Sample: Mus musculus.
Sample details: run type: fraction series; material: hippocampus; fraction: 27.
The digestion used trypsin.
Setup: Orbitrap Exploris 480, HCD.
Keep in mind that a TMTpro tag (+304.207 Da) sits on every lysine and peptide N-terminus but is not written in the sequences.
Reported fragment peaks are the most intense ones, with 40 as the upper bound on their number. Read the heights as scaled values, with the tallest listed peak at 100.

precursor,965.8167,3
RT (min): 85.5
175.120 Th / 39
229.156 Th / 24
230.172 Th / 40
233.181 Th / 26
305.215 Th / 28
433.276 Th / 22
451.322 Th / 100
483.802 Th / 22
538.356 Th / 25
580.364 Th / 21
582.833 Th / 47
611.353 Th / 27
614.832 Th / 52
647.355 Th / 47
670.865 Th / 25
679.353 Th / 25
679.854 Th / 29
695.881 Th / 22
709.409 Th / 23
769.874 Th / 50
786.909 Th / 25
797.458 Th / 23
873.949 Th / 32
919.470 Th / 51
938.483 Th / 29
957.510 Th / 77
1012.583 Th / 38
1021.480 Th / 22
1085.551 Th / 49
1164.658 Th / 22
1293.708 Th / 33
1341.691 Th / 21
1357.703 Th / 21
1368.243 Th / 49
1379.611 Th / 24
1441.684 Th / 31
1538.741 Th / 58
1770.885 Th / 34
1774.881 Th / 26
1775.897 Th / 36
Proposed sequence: KNDM(+15.99)DEPPSGDFGGDEEK
Confidence in the match: 99%
Intensity explained: 43% | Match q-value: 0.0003 | Organism: Mus musculus
Identified fragments: whole tag = 305.215; y1 = 451.322; b3 2+ = 483.802; y2 = 580.364; b5 2+ = 614.832; b6 2+ = 679.353; b6 2+ 13C = 679.854; y3 = 709.409; y12 2+ = 769.874; y6 = 938.483; y7 = 1085.551; b5-CH4SO = 1164.658; b6-CH4SO = 1293.708; b6 = 1357.703; y11 = 1441.684; y12 = 1538.741